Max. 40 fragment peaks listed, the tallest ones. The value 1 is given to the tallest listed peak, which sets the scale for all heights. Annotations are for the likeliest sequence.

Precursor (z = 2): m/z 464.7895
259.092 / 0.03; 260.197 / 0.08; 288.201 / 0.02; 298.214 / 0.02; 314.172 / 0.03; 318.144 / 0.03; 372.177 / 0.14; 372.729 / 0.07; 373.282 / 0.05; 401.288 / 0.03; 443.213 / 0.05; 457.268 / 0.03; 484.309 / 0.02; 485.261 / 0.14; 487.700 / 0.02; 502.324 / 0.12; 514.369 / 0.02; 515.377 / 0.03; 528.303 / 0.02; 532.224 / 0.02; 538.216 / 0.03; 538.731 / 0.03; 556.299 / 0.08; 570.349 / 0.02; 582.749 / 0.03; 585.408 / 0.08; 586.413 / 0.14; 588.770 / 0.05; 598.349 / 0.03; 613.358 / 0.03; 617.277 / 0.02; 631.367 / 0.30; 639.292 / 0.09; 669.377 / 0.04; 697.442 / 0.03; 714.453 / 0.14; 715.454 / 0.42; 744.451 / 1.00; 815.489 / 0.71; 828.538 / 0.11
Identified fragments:
y(2) +IK: 260.197
y(3) +L: 373.282
y(4) +E: 502.324
y(5) +E: 631.367
y(6) +L: 744.451
y(6)^2: 372.729
y(7) +A: 815.489
b(3) +LAL: 298.214
b(5) +EE: 556.299
b(6) +L: 669.377
y(4)-H2O: 484.309
y(5)-H2O: 613.358
a(5): 528.303
int. EE: 259.092
int. ALE: 314.172
int. LEE: 372.177
int. ALEE: 443.213
int. LEEL: 485.261
Proposed peptide: LALEELIK [0.99]
Precursor error: +0.4 ppm
Source protein: Tol-pal system protein YbgF (ygbF, Q1D227)
Protein positions: 286-293
Observed mass: 927.564 Da
Further peaks fit a co-eluting peptide: VLEALLLR/2 at m/z 463.81, with y(2) 288.201, y(3) 401.288, y(4) 514.369, y(5) 585.408, y(6) 714.453

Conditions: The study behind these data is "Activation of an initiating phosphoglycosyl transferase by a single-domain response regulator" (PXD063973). The sample material stems from Myxococcus xanthus DK 1622. Digestion: trypsin. The instrument was Orbitrap Exploris 480, and the fragmentation method was HCD.